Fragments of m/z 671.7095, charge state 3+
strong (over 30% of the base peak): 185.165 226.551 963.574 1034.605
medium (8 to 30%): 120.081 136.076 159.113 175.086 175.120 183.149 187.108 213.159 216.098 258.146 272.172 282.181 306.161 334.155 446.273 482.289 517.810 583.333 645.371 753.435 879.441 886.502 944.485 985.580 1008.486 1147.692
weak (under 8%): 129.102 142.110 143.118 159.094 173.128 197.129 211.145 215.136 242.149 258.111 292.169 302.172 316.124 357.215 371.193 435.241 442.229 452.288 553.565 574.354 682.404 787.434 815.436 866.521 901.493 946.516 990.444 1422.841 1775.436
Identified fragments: {"175.12": "y_1", "446.27": "y_4", "583.33": "y_5", "292.17": "y_5(2+)", "682.40": "y_6", "753.44": "y_7", "866.52": "y_8", "963.57": "y_9", "482.29": "y_9(2+)", "1034.61": "y_10", "517.81": "y_10(2+)", "1147.69": "y_11", "574.35": "y_11(2+)", "213.16": "b_2", "282.18": "b_3-H2O", "185.17": "a_2", "159.11": "internal VS-CO", "183.15": "internal PI-CO", "187.11": "internal VS", "211.15": "internal PI", "216.10": "internal SQ", "302.17": "internal STL", "136.08": "immonium Y"}
Hits:
#1 IVSQYSSTLAPIAVHAVTR (very strong, 99%)
PTMs: none; Formula: C90H149N25O27; Calculated mass: 2012.1055 Da; Share of listed intensity explained: 54%; Protein match: T-complex protein 1 subunit delta (FOMPIDRAFT_1132484, S8DW79); Protein positions: 147-165; Measured neutral mass: 2012.107 Da; Specificity: one end was not made by the enzyme

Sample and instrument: The biological material was derived from Fomitopsis pinicola. Digestion protease: trypsin. Recorded on Orbitrap Exploris 480.